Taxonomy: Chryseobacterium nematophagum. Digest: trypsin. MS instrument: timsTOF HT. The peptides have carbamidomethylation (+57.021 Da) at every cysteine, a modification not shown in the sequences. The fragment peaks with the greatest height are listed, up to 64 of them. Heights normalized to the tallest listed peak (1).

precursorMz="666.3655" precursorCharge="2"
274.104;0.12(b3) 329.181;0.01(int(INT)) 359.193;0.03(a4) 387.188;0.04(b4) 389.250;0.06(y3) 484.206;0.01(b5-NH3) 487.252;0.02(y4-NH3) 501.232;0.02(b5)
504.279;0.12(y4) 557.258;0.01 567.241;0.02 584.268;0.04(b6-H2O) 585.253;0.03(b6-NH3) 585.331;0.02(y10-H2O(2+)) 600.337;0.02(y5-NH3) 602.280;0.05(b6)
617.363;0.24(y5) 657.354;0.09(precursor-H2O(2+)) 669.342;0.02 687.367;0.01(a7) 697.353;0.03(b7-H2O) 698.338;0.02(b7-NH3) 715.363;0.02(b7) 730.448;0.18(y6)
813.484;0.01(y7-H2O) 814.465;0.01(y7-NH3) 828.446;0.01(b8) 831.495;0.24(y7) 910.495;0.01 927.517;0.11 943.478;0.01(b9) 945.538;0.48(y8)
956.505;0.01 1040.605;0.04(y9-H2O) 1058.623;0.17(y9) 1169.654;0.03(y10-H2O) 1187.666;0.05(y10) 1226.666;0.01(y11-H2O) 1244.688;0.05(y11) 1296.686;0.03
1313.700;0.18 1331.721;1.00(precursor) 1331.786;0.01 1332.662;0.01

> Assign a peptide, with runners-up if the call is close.
SGQ[Deamidated]INTIIDNKK
Confidence: confident

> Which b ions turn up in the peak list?
b3, b4, b5, b6, b7, b8 and b9.

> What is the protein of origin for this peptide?
Uncharacterized protein (D1631_16720, A0A3M7TK05), residues 71 to 82 (other genes whose proteins hold it: 1).